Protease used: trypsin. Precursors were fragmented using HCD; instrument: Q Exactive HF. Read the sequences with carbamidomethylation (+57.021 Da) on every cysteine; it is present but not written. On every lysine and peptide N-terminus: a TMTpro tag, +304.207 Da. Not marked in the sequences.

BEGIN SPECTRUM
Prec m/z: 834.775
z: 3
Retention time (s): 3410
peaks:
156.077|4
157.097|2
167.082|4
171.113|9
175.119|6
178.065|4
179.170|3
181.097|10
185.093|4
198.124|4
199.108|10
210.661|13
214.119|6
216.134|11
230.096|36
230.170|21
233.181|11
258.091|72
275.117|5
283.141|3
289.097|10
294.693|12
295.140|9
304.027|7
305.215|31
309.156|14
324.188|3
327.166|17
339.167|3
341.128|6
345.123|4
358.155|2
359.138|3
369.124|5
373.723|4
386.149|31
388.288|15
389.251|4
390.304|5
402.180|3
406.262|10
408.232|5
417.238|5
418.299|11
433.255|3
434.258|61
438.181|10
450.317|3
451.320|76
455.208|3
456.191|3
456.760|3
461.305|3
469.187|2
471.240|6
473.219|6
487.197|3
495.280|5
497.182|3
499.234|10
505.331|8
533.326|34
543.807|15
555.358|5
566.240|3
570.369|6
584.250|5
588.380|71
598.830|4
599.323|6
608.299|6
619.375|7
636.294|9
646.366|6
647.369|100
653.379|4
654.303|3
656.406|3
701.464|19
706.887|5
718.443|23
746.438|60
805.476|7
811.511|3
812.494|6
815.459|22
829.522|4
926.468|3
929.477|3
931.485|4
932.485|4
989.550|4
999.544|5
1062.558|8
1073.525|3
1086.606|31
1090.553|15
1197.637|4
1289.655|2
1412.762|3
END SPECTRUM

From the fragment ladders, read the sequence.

Converting the precursor at m/z 834.775 (3+) to neutral mass gives 2501.303 Da.

The y ladder begins at 19.018 (water plus a proton) and is read from the C-terminus:
y1 451.320: +432.302 = K(+304.21)
y2 588.380: +137.060 = H
y3 701.464: +113.084 = L/I
y4 829.522: +128.058 = Q
y5 989.550: +160.028 = C(+57.02)
y6 1086.606: +97.056 = P
y? 1412.762: +326.156 = a stretch of undetermined residues
End of the y ladder to MH+: 1089.55 = a stretch of undetermined residues

b series, read from the N-terminus, beginning at a proton (1.007):
b1 434.258: +433.251 = E with the terminal +304.21
b2 533.326: +99.068 = V
b3 647.369: +114.043 = N
b4 746.438: +99.069 = V
b? 1090.553: +344.115 = a stretch of undetermined residues

Together the steps give EVNV[344.115][326.156]PCQLHK, with each open stretch written as its mass. Any L could be I.

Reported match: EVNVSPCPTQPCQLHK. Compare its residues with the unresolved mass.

SPC(+57.02) accounts for the 344.115 gap (calc. 344.115).
PTQ accounts for the 326.156 gap (calc. 326.159).
Whole peptide: calculated 2501.302 Da, measured 2501.303.

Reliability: very high
Ion assignments:
451.320 → y1
588.380 → y2
294.693 → y2++
701.464 → y3
829.522 → y4
989.550 → y5
495.280 → y5++
1086.606 → y6
543.807 → y6++
1412.762 → y9
706.887 → y9++
434.258 → b1
533.326 → b2
647.369 → b3
746.438 → b4
1090.553 → b7
570.369 → y2-H2O
811.511 → y4-H2O
812.494 → y4-NH3
1197.637 → y7-NH3
599.323 → y7-NH3++
815.459 → b5-H2O
1073.525 → b7-NH3
406.262 → a1
505.331 → a2
619.375 → a3
718.443 → a4
1062.558 → a7
157.097 → SP-CO internal
167.082 → SP-H2O internal
171.113 → PT-CO internal
181.097 → PT-H2O internal
185.093 → SP internal
199.108 → PT internal
214.119 → VN internal
230.096 → PC-CO internal
258.091 → PC internal
289.097 → CQ internal
309.156 → PTQ-H2O internal
327.166 → PTQ internal
341.128 → CPT-H2O internal
345.123 → SPC internal
359.138 → CPT internal
386.149 → QPC internal
402.180 → CQL internal
456.191 → PCPT internal
487.197 → CPTQ internal
499.234 → PCQL internal
584.250 → PCPTQ internal
636.294 → PCQLH internal
305.215 → whole tag